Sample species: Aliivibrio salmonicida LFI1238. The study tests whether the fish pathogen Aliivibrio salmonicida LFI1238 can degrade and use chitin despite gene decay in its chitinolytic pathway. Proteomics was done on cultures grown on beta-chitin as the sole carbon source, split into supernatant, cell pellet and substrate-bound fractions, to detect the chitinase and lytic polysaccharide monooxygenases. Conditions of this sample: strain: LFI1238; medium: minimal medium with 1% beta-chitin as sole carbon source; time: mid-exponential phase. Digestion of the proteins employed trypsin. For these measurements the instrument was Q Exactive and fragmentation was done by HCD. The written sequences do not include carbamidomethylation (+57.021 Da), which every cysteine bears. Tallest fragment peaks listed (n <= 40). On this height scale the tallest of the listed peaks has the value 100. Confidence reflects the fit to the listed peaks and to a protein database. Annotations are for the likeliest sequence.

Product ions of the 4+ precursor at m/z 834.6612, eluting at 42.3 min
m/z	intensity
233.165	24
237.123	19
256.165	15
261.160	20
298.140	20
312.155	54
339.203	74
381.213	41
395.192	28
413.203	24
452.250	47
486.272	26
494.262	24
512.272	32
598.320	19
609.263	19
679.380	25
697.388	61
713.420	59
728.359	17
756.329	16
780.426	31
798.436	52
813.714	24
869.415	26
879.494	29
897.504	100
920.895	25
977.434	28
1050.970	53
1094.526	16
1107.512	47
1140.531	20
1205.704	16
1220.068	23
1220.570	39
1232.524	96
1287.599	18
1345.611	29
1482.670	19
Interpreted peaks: 381.213 -> y3 | 452.250 -> y4 | 728.359 -> y6 | 1232.524 -> y11 | 1345.611 -> y12 | 1482.670 -> y13 | 920.895 -> y16++ | 977.434 -> y17++ | 1050.970 -> y18++ | 1107.512 -> y19++ | 1220.068 -> y21++ | 813.714 -> y21+++ | 697.388 -> b7 | 798.436 -> b8 | 897.504 -> b9 | 679.380 -> b7-H2O | 780.426 -> b8-H2O | 879.494 -> b9-H2O | 233.165 -> internal IF-CO | 261.160 -> internal IF | 312.155 -> internal PVD | 339.203 -> internal PQI | 413.203 -> internal PVDT | 486.272 -> internal PQIF | 512.272 -> internal PVDTV | 1220.570 -> y21++ M+1
Top candidate: TVGKPVDTVPQIFIDQDHIGGCTEFEAYAK
Certainty: good, 90%
Mods: only the fixed ones
Calculated mass: 3334.6180 Da
Share of listed intensity explained: 77%
Backbone bonds with an ion: 13 of 29
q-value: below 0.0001
Organism: Aliivibrio salmonicida
Order not shown by the fragments: T1-D7, P10-Q11, D15-D17, G20-E24, F25-E26, Y28-K30